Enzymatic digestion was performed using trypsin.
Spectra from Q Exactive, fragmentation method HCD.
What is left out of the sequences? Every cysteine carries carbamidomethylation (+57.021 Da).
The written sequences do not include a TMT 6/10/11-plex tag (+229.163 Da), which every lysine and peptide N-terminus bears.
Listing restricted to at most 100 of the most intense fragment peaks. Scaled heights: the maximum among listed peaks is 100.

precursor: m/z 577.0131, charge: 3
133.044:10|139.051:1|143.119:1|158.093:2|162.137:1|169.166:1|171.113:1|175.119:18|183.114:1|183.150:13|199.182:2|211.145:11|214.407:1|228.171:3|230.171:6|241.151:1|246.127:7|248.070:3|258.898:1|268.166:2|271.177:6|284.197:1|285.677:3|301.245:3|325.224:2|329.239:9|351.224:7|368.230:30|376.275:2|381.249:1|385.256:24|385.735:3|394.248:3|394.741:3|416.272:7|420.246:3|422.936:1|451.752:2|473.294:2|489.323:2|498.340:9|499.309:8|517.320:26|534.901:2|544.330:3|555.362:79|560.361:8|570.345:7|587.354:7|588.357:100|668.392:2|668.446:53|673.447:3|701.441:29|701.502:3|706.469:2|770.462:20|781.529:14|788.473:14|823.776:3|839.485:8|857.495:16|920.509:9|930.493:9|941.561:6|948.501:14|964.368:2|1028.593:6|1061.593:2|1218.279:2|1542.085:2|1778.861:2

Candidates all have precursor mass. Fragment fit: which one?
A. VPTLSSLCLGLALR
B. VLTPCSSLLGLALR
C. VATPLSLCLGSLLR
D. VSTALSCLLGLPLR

D fits best.

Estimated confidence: confident
Peaks accounted for: 133.044 is imm C(cam), 143.119 is internal LG-CO, 158.093 is y1-NH3, 171.113 is internal LG, 175.119 is y1, 183.150 is internal LP-CO, 211.145 is internal LP, 230.171 is tag ion, 248.070 is internal SC, 268.166 is internal GLP, 271.177 is y2-NH3, 284.197 is internal LLG, 301.245 is a1, 329.239 is b1, 368.230 is y3-NH3, 381.249 is internal LGLP, 385.256 is y3, 416.272 is b2, 489.323 is a3, 498.340 is y4, 499.309 is b3-H2O, 517.320 is b3, 555.362 is y5, 560.361 is a4, 570.345 is b4-H2O, 588.357 is b4, 668.446 is y6, 673.447 is a5, 701.441 is b5, 770.462 is b6-H2O, 781.529 is y7, 788.473 is b6, 920.509 is a7, 930.493 is b7-H2O, 941.561 is y8, 948.501 is b7, 1028.593 is y9, 1061.593 is b8